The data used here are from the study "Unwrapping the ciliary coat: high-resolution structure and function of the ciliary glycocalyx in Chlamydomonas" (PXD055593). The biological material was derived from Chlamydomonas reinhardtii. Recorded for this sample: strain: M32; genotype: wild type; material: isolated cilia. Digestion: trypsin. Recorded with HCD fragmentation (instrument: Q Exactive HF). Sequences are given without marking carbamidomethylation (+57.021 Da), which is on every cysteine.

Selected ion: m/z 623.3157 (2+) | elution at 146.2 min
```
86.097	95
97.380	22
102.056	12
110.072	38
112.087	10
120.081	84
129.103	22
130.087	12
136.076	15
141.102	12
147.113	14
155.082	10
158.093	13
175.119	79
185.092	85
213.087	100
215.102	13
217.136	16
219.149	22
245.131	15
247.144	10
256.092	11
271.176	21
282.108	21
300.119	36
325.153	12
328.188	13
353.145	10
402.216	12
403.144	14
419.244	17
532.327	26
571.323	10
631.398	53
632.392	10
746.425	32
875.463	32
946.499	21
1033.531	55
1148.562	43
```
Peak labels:
mz,ion
213.087,b2
86.097,Imm-L/I
185.092,a2
175.119,y1
1033.531,y9
631.398,y5
1148.562,y10
300.119,b3
746.425,y6
875.463,y7
532.327,y4
282.108,b3-H2O
946.499,y8
271.176,y2-NH3
419.244,y3
217.136,LM-CO internal
245.131,LM internal
403.144,DSAE internal
328.188,DVL internal
158.093,y1-NH3
215.102,DV internal
402.216,y3-NH3
102.056,Imm-E
353.145,b4-H2O
112.087,Imm-R-NH3
First choice: PDSAEDVLMLR - 99%
Mass error: +7.8 ppm | Explained intensity: 74% | Bond coverage: 9 of 10 | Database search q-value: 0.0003 | Peptide ends: one end was not made by the enzyme | Residues whose order the peaks leave open: M9-L10